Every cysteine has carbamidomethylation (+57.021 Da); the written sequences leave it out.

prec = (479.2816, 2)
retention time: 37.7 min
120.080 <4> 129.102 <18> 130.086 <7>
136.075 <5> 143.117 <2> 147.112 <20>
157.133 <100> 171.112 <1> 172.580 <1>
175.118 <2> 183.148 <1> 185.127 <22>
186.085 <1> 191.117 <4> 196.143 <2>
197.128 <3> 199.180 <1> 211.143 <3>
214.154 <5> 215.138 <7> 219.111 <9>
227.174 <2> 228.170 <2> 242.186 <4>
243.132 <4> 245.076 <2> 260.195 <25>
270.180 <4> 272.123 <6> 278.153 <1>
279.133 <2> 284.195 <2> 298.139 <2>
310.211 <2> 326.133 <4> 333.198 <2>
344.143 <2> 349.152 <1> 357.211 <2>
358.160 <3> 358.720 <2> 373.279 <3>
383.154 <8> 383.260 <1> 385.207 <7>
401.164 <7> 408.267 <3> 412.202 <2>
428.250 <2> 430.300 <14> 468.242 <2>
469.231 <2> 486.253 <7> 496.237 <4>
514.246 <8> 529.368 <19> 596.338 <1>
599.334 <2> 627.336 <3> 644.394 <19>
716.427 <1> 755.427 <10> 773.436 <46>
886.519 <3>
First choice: ALEDVGLLK 99%
Modifications: none | Monoisotopic mass: 956.5542 Da | Explained intensity: 78% | Backbone bonds with an ion: 8 of 8 | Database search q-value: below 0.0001 | Observed mass: 956.549 Da | Residues the ladder does not order: none
Interpreted peaks:
y1-H2O 129.102
y1-NH3 130.086
int GL-CO 143.117
y1 147.112
a2 157.133
int GL 171.112
b2 185.127
int LL-CO 199.180
int LE-CO 215.138
int LL 227.174
y2-H2O 242.186
int LE 243.132
int ED 245.076
y2 260.195
int VGL 270.180
int DVG 272.123
int GLL 284.195
int EDV-H2O 326.133
int EDV 344.143
int LED 358.160
y3 373.279
int VGLL 383.260
int DVGL 385.207
int EDVG 401.164
y4 430.300
y5 529.368
y6 644.394
y7-H2O 755.427
y7 773.436
y8 886.519

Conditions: Proteins were proteolysed with trypsin. Setup: Orbitrap Exploris 480, HCD.